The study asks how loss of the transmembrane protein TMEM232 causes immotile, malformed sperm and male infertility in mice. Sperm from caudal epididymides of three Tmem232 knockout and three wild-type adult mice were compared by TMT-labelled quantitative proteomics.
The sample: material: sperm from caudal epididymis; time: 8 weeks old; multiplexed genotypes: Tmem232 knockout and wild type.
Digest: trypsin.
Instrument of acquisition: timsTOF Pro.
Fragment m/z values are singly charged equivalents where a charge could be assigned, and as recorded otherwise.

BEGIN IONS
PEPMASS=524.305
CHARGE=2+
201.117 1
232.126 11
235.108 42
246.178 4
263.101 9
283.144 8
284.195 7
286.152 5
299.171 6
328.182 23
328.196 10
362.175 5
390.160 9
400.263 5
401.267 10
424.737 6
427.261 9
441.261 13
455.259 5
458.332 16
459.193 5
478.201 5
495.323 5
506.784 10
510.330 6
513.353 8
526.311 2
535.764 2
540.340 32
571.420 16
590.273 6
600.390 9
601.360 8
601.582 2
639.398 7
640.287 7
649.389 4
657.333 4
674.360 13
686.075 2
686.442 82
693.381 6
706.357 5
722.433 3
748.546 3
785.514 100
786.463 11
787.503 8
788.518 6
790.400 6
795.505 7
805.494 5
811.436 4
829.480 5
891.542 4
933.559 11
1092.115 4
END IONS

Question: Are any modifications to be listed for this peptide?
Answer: No, there is none to report.

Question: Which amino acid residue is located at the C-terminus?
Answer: The residue is lysine (K).

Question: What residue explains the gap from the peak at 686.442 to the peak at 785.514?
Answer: The spacing comes out at 99.072. That corresponds to valine (V), residue mass 99.068.

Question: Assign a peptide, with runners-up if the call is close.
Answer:
* DFVDLVLVK	0.99

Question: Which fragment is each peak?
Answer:
* 235.11 = a2
* 246.18 = y2
* 263.10 = b2
* 362.18 = b3
* 458.33 = y4
* 459.19 = b4-H2O
* 571.42 = y5
* 590.27 = b5
* 686.44 = y6
* 785.51 = y7

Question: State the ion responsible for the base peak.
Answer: m/z 785.514 is due to y7, that is, the last 7 residues (VDLVLVK), charge 1+.

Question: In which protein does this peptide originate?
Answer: StAR-related lipid transfer protein 5 (Stard5, Q9EPQ7), residues 115 to 123.

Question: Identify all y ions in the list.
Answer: y2, y4, y5, y6 and y7.

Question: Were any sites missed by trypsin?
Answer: No site was missed.